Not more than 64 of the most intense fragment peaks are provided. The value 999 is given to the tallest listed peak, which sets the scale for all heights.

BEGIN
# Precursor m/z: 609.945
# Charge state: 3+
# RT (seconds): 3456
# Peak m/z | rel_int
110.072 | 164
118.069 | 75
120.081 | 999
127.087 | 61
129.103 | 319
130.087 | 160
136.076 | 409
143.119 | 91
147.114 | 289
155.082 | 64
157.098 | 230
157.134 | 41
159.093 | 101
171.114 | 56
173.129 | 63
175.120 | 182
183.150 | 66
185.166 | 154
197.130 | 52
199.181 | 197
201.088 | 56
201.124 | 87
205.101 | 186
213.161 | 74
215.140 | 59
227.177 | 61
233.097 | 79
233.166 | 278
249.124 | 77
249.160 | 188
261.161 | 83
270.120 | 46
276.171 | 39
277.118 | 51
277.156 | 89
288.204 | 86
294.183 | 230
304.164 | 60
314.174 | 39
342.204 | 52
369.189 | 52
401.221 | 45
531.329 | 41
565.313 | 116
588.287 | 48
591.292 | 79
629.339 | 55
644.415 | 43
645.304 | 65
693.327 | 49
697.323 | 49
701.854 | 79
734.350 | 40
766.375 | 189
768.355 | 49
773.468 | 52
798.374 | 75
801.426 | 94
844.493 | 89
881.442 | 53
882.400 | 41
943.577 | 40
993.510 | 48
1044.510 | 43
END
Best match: TMEINPENAIM[Oxidation]EELR, carrying a sodium ion in place of a proton (+21.982 Da) at an undetermined site
Assignment confidence: 35%
Alternatives: anything else 65%
Ions assigned: 175.120 y(1); 205.101 a(2); 233.097 b(2); 288.204 y(2); 693.327 y(5); 766.375 y(13)-64^2+; 798.374 y(13)^2+

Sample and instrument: Proteins were proteolysed with trypsin. Fragmentation type: HCD.